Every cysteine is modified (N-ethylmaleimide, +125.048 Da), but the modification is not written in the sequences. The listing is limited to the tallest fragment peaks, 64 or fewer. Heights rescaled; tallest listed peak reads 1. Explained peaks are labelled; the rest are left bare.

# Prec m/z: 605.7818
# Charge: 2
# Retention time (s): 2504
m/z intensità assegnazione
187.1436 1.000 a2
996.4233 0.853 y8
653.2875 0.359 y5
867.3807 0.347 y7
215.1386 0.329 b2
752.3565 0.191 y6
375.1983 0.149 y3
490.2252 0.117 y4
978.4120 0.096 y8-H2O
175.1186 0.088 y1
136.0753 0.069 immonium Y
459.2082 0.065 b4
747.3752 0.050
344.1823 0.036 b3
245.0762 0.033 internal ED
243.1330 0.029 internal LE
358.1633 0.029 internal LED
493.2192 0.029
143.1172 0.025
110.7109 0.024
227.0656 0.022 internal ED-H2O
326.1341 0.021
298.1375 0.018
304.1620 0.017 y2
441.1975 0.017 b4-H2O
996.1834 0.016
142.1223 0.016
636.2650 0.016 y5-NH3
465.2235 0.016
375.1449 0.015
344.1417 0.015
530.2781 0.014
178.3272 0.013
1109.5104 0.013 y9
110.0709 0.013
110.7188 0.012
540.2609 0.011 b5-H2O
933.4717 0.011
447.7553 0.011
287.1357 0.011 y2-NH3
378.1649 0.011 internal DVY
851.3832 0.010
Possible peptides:
1. TLEDVYDAER, probability 99%
Modified residues: none | Molecular formula: C51H79N13O21 | Precursor mass error: -1.9 ppm | Intensity explained: 92% | Backbone bonds with an ion: 9 of 9 | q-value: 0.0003 | Order not shown by the fragments: none

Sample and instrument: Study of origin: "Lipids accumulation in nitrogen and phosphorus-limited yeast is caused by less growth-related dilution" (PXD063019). Species in the dataset: Yarrowia lipolytica and Rhodotorula toruloides. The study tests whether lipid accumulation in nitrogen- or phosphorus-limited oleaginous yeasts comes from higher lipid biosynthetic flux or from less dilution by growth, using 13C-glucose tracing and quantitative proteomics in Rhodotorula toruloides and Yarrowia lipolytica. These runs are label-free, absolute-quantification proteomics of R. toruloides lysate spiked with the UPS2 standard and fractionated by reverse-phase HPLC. Conditions of this sample: strain: IFO0880; material: cells; method: label-free data-dependent acquisition, Orbitrap Fusion Lumos. Enzyme: trypsin. These are HCD spectra.